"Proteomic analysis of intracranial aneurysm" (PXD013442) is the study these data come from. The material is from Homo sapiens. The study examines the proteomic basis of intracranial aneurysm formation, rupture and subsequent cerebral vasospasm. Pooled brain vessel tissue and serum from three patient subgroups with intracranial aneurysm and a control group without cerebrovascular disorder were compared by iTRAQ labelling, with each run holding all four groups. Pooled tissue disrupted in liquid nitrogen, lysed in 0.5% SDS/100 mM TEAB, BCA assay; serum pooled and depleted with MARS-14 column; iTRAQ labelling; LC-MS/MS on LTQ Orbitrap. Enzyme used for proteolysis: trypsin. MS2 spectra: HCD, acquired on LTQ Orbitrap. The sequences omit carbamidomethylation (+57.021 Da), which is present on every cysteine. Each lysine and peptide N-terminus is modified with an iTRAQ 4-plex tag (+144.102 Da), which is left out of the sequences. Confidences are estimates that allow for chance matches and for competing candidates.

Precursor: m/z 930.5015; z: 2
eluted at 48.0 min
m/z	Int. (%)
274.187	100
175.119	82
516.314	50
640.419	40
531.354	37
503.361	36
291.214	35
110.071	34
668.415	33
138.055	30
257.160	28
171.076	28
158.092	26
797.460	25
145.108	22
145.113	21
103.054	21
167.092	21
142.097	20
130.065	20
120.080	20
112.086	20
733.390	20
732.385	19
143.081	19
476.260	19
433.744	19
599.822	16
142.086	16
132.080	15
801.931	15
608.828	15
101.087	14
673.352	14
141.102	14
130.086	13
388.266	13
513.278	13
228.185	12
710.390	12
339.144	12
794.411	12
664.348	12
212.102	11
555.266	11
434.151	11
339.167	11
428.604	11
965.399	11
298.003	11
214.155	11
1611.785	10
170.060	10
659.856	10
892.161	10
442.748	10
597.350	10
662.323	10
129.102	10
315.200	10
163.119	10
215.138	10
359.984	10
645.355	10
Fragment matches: y2 274.187, y1 175.119, y4 516.314, a3 640.419, b2 531.354, a2 503.361, immonium H 110.071, b3 668.415, y2-NH3 257.160, y1-NH3 158.092, b4 797.460, whole tag 145.108, immonium R-NH3 112.086, y6 732.385, b8-NH3^2 599.822, y5 645.355
Top hit: NKHESMISELEVR
Chance of being right: 99%
Modifications: only the fixed ones; Theoretical neutral mass: 1858.9815 Da; Bond coverage: 8 of 12; Source protein: Myosin-11 (MYH11, P35749); Residues whose order the peaks leave open: N1-K2, S5-I7, L10-E11